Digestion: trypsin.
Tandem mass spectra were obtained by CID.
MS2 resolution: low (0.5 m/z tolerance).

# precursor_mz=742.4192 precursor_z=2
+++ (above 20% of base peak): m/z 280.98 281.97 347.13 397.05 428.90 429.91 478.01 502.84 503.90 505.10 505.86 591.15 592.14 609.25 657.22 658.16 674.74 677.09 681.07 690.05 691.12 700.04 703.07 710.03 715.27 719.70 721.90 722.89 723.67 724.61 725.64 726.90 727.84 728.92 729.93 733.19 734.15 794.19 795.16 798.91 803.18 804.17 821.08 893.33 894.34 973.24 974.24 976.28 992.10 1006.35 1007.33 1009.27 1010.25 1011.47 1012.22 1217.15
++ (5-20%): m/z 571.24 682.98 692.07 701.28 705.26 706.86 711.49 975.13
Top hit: (-17.03)-QLASQGLLVIMTAR - 90%
PTMs: cyclisation to pyroglutamate on the N-terminus; Precursor mass error: +0.7 ppm; Bond coverage: 6 of 13; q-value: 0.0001; Precursor neutral mass: 1482.824 Da; Order not fixed by the main ion series: Q1-Q5, G6-L7, T12-R14
Annotation: 347.13 is y3; 478.01 is y4; 591.15 is y5; 690.05 is y6; 803.18 is y7; 973.24 is y9; 681.07 is b7; 794.19 is b8; 893.33 is b9; 1006.35 is b10; 733.19 is prec-H2O++; 592.14 is y5 M+1; 804.17 is y7 M+1; 894.34 is b9 M+1; 974.24 is y9 M+1